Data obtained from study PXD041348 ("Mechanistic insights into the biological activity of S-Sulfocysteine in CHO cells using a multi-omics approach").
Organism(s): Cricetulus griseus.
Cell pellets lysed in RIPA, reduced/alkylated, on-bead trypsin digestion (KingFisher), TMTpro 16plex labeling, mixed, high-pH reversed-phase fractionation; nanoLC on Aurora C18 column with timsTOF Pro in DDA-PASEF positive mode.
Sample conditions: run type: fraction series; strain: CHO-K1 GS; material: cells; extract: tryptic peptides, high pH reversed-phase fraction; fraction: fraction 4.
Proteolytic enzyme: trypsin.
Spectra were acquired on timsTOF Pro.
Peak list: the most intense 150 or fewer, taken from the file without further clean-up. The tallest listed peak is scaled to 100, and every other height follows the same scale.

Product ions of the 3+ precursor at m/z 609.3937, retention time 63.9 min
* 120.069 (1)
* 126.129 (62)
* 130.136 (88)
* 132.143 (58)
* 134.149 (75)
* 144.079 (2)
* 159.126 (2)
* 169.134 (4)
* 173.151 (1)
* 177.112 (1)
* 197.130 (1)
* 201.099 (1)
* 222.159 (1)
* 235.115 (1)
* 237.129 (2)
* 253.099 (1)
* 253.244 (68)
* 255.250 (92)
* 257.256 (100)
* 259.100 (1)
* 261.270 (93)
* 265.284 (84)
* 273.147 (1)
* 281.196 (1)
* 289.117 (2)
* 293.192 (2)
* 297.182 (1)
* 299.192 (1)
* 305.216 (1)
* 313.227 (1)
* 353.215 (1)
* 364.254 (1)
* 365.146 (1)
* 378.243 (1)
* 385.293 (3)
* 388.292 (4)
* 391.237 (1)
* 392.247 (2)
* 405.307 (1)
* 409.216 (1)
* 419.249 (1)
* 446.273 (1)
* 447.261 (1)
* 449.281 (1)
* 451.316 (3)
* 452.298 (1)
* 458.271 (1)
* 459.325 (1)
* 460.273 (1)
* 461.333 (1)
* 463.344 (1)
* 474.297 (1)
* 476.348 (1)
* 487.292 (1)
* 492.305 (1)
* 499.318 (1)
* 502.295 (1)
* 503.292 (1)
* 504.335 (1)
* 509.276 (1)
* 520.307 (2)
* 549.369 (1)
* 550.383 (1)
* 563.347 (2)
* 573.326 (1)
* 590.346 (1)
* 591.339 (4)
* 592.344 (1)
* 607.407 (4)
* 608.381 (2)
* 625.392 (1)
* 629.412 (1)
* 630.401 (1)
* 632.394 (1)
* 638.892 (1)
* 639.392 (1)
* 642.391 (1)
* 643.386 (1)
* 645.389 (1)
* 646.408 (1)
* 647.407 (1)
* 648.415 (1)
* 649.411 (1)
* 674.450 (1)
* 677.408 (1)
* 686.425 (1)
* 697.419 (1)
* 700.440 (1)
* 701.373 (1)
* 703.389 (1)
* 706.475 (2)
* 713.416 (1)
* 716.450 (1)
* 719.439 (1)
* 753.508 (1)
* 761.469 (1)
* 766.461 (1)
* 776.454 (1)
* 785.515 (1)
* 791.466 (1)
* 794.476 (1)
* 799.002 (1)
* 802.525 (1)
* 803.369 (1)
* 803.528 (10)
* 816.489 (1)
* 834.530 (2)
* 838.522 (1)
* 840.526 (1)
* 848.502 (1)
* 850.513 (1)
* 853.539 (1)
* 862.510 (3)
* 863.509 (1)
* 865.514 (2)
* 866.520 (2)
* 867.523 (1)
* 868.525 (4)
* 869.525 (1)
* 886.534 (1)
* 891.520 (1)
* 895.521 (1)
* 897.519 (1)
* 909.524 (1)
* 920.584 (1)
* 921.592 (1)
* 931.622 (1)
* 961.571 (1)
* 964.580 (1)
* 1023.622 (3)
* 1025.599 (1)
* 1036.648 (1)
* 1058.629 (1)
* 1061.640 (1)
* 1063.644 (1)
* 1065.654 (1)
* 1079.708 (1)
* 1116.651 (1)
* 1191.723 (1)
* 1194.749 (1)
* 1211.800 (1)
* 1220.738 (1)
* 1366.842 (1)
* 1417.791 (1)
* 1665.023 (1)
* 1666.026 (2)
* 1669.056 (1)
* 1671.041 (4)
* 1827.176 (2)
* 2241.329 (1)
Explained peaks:
| m/z | ion |
|---|---|
| 451.316 | y1 +K[+304.2071] |
| 550.383 | y2 +V |
| 607.407 | y3 +G |
| 706.475 | y4 +V |
| 803.528 | y5 +P |
| 392.247 | b1 +[+304.2071]-S |
| 520.307 | b2 +Q |
| 591.339 | b3 +A |
| 638.892 | b7++ |
| 502.295 | b2-H2O |
| 573.326 | b3-H2O |
| 364.254 | a1 |
| 492.305 | a2 |
| 563.347 | a3 |
| 126.129 | reporter ion |
| 130.136 | reporter ion |
| 132.143 | reporter ion |
| 134.149 | reporter ion |
| 592.344 | b3 isotope |
Matches:
1) [+304.2071]-SQAK[+304.2071]PVGVK[+304.2071], probability 0.90
Modifications: a TMTpro tag on the N-terminus, a TMTpro tag on K4 and a TMTpro tag on K9
Explained intensity: 37%
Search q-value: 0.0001
Neutral mass: 1825.159 Da
Order not shown by the fragments: none